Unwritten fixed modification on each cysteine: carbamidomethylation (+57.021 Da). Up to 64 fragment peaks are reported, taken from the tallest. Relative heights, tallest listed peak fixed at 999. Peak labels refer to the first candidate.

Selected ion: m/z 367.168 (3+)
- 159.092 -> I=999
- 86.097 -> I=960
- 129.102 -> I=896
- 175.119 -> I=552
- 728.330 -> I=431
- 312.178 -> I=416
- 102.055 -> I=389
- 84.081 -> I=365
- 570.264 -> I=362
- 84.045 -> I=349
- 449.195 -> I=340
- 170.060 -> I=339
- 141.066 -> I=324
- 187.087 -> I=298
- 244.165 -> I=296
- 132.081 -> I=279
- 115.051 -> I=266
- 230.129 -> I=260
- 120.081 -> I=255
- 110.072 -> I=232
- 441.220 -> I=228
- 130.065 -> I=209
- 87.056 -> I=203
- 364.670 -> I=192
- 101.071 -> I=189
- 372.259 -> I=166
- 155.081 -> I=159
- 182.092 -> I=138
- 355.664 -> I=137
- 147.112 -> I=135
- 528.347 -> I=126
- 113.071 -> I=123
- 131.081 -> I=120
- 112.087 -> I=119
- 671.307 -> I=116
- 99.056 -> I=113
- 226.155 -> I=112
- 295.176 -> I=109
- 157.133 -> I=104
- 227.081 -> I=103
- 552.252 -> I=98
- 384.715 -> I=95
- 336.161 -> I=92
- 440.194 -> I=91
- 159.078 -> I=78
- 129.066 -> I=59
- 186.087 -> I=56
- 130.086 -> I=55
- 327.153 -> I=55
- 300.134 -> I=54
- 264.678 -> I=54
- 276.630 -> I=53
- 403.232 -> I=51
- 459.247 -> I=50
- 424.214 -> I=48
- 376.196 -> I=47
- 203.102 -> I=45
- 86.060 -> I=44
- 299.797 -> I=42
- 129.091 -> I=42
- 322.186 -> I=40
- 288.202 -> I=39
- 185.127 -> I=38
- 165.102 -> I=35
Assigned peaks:
84.045  imm(E-H2O)
87.056  a2
102.055  imm(E)
110.072  imm(H)
112.087  imm(R-NH3)
115.051  b2
159.092  imm(W)
175.119  y1
186.087  b3
276.630  y4-H2O^2
312.178  y2
327.153  y5-H2O^2
336.161  y5^2
355.664  y6-H2O^2
364.670  y6^2
441.220  y3
449.195  y7-NH3^2
552.252  y4-H2O
570.264  y4
671.307  y5
728.330  y6
Proposed peptides:
1) GGAWGTEEHR, probability 99%
Theoretical neutral mass: 1098.4843 Da; Share of listed intensity explained: 44%; Cleavages seen: 8 of 9; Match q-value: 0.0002; From protein: Galectin (DPMN_087445, A0A9D4KU84); Neutral mass: 1098.482 Da; Stretches of unproven order: none

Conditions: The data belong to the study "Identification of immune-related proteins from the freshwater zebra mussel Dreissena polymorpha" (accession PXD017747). Origin (species): Dreissena polymorpha. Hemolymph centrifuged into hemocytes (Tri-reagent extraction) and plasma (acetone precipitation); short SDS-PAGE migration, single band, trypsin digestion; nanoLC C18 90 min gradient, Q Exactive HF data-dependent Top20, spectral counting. Digest: trypsin. The instrument was Q Exactive HF.